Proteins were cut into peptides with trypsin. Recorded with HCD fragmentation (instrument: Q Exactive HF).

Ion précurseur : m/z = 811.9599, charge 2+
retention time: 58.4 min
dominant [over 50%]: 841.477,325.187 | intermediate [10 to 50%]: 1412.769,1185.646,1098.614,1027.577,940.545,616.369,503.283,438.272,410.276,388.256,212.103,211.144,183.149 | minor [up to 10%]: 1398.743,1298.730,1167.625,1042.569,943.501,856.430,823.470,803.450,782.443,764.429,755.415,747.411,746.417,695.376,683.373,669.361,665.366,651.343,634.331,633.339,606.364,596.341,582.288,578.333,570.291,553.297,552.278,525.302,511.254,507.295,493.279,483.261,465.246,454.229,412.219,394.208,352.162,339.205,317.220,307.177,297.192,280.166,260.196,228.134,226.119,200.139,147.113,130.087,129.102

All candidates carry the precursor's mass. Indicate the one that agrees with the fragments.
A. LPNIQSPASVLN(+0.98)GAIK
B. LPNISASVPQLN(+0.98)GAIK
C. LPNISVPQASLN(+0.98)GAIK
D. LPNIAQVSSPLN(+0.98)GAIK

The answer is LPNISASVPQLN(+0.98)GAIK, option B.

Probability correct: 99%
Ions assigned:
129.102	y1-H2O
130.087	y1-NH3
147.113	y1
183.149	a2
200.139	int NI-CO
211.144	b2
212.103	int PN
226.119	int PQ
228.134	int NI
260.196	y2
297.192	a3
307.177	b3-H2O
325.187	b3
339.205	int PQL
388.256	y4
410.276	a4
412.219	int PNIS
438.272	b4
454.229	int PQLN(+0.98)
503.283	y5
507.295	b5-H2O
511.254	int PQLN(+0.98)G
525.302	b5
570.291	int PNISAS
578.333	b6-H2O
582.288	int PQLN(+0.98)GA
596.341	b6
616.369	y6
665.366	b7-H2O
683.373	b7
746.417	y15-H2O 2+
755.415	y15 2+
764.429	b8-H2O
782.443	b8
803.450	p-NH3 2+
841.477	y8
940.545	y9
1027.577	y10
1098.614	y11
1185.646	y12
1298.730	y13
1412.769	y14